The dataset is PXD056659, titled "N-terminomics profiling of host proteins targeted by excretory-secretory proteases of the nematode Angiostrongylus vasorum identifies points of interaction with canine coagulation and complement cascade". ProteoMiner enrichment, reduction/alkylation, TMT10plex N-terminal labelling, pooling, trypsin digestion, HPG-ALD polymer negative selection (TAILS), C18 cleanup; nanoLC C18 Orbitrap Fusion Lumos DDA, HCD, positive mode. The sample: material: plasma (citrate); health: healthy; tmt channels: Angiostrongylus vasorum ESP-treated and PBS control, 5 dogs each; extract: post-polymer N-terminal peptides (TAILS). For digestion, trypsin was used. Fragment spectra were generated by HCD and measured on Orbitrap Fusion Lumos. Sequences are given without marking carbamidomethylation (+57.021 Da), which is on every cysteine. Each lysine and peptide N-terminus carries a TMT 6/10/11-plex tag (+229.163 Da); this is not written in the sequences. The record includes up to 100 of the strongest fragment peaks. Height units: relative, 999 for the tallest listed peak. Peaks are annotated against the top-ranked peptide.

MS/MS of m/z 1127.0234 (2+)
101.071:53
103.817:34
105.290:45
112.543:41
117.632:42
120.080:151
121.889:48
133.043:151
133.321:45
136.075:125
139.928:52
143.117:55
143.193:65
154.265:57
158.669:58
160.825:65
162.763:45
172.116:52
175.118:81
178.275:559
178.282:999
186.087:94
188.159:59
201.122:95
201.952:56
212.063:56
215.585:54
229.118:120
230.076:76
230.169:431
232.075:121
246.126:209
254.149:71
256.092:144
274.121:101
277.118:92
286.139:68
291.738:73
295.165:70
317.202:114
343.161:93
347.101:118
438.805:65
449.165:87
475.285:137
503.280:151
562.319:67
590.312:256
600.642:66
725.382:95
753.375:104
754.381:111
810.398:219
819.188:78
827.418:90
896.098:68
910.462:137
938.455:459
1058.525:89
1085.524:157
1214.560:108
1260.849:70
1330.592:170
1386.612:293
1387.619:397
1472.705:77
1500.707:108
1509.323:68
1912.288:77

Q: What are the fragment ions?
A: 295.165 -> y2 +LY | 317.202 -> b1 +S | 503.280 -> b2 +W | 590.312 -> b3 +S | 753.375 -> b4 +Y | 810.398 -> b5 +G | 938.455 -> b6 +Q | 1085.524 -> b7 +F | 1214.560 -> b8 +E | 1386.612 -> b10 +DG | 475.285 -> a2 | 562.319 -> a3 | 725.382 -> a4 | 910.462 -> a6 | 286.139 -> int DGI | 347.101 -> int DAC | 449.165 -> int FEDG | 101.071 -> immonium Q | 120.080 -> immonium F | 133.043 -> immonium C(cam) | 136.075 -> immonium Y | 230.169 -> whole tag | 1387.619 -> b10 isotope

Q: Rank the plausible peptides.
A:
1. SWSYGQFEDGILDACLY: almost certain, 99%

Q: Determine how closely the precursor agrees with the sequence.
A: Theory gives m/z 1127.0222; the error is then +1.1 ppm.